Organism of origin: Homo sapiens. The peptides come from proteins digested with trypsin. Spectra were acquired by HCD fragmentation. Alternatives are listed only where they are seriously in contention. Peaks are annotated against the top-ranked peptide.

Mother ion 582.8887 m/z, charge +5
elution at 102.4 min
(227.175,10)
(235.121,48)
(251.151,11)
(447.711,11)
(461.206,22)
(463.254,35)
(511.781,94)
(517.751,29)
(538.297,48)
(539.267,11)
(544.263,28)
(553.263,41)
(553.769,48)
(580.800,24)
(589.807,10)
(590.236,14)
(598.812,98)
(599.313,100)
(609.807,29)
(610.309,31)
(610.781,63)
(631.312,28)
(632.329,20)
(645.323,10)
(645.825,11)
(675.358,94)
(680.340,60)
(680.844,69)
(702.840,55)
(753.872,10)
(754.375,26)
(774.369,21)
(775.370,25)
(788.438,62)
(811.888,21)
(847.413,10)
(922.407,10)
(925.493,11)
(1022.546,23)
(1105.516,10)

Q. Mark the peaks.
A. internal-HL = 251.15 | y7++ = 463.25 | y8++ = 511.78 | y4+ = 538.30 | b10-H2O++ = 544.26 | b10++ = 553.26 | b10++ isotope = 553.77 | y10-H2O++ = 589.81 | y10++ = 598.81 | y10++ isotope = 599.31 | b11++ = 609.81 | b11++ isotope = 610.31 | b12++ = 645.32 | b12++ isotope = 645.83 | y5+ = 675.36 | y11++ = 680.34 | y11++ isotope = 680.84 | b13++ = 702.84 | y12++ = 753.87 | b7+ = 774.37 | y6+ = 788.44 | y7+ = 925.49 | y8+ = 1022.55 | b10+ = 1105.52

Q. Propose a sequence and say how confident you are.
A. ALPHSHMPSFLADFYSSPHLHSLYR
ID confidence: 99%
Alternatives: none close